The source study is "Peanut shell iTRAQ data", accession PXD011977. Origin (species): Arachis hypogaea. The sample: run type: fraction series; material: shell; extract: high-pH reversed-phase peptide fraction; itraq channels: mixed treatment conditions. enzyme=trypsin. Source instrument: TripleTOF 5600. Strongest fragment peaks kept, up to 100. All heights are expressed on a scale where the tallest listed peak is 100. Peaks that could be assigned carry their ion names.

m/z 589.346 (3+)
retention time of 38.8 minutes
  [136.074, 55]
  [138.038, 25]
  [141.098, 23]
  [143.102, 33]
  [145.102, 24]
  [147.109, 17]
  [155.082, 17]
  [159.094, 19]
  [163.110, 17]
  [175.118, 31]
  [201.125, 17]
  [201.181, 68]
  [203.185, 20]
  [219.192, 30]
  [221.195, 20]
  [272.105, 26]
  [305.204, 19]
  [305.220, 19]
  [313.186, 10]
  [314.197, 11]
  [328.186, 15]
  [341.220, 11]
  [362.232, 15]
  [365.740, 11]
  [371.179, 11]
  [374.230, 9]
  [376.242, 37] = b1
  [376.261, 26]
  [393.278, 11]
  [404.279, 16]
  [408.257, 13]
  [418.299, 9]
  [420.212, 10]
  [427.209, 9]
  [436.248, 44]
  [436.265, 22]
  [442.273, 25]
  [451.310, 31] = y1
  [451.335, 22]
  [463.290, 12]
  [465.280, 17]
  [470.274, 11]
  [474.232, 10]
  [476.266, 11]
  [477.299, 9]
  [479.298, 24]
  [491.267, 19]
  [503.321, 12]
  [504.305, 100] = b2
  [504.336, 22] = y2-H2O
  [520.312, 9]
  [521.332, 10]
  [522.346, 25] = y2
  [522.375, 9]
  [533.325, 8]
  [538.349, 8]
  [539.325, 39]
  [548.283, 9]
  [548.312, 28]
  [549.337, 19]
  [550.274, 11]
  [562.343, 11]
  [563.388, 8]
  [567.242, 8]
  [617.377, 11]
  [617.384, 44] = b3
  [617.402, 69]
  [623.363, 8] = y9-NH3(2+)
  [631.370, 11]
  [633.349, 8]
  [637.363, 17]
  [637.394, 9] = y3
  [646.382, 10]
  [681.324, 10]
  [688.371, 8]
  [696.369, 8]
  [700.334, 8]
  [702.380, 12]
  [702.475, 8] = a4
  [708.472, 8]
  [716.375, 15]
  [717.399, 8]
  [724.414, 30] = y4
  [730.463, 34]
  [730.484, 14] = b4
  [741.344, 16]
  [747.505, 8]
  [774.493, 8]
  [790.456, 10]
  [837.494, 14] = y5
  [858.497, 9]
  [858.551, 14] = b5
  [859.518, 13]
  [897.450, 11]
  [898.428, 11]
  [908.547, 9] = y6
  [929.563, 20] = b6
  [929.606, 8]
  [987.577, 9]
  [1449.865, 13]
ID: (itraq8)-AQLLQALSDAK(itraq8) (99%)
Share of listed intensity explained: 21% | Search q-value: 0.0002 | Protein match: 65-kDa microtubule-associated protein (Ahy_B07g088720, A0A444YF82) | Precursor neutral mass: 1765.016 Da | Order not fixed by the main ion series: none